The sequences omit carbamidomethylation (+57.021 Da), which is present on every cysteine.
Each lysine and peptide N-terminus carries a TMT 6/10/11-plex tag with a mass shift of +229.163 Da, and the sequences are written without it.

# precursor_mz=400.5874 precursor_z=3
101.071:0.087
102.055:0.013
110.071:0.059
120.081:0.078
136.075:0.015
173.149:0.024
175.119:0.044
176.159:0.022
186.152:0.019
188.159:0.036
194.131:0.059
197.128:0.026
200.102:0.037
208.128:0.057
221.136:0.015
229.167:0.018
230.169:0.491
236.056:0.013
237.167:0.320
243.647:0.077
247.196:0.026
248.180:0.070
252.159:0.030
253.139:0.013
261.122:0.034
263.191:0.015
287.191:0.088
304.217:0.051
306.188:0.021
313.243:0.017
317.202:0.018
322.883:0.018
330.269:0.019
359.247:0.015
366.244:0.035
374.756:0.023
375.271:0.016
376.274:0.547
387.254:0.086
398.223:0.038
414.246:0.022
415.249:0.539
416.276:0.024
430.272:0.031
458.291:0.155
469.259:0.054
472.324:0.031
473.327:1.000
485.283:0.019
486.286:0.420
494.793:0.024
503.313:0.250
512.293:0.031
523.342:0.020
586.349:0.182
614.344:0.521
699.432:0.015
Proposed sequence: GQAQIPK (99%)
Chemical formula: C48[13C]8H96N12[15N]2O14
Bond coverage: 6 of 6
Protein's organism: Mus musculus
Order not shown by the fragments: none
Peaks accounted for: {"101.071": "imm(Q)", "200.102": "internal QA", "230.169": "intact tag", "237.167": "y2++", "287.191": "b1", "359.247": "y1-NH3", "376.274": "y1", "387.254": "a2", "398.223": "b2-NH3", "415.249": "b2", "458.291": "a3", "469.259": "b3-NH3", "473.327": "y2", "486.286": "b3", "586.349": "a4", "614.344": "b4"}

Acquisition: The origin of the sample is Mus musculus. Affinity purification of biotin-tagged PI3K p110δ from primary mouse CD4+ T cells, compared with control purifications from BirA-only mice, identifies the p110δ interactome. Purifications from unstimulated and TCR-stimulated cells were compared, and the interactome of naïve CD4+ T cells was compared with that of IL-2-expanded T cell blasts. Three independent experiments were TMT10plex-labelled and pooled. Recorded for this sample: material: CD4+ T cell blasts; extract: streptavidin affinity purification; mixed: p110δ-AviTag vs control pull-down, unstimulated vs TCR-stimulated. The proteins had been digested by trypsin. Fragmentation by HCD; spectra measured on Q Exactive Plus.